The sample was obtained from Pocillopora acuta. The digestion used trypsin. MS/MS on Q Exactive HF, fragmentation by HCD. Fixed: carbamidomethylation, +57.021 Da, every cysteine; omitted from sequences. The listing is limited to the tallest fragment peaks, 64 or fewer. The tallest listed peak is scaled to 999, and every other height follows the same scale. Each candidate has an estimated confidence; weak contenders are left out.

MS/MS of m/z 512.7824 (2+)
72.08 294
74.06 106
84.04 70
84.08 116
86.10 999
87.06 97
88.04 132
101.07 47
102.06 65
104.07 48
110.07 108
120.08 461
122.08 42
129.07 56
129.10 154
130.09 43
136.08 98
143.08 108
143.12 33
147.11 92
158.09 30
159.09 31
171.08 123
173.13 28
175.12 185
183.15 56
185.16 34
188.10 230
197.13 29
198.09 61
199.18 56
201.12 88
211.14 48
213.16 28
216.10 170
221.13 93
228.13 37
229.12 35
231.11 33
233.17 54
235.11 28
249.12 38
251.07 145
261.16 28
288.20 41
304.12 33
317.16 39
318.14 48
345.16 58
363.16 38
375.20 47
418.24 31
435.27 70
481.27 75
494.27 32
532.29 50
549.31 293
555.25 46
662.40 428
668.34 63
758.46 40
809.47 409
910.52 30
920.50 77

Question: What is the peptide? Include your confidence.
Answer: NTFLNFLR (very high)

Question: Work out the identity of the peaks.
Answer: 86.10: Imm-L/I, 120.08: Imm-F, 662.40: y5, 809.47: y6, 549.31: y4, 188.10: a2, 175.12: y1, 216.10: b2, 74.06: Imm-T, 87.06: a1, 221.13: internal-TF-CO, 435.27: y3, 198.09: b2-H2O, 345.16: b3-H2O, 233.17: internal-FL-CO, 532.29: y4-NH3, 375.20: internal-FLN, 288.20: y2, 363.16: b3, 249.12: internal-TF, 228.13: internal-LN, 231.11: internal-TF-H2O, 418.24: y3-NH3, 910.52: y7, 158.09: y1-NH3, 261.16: internal-FL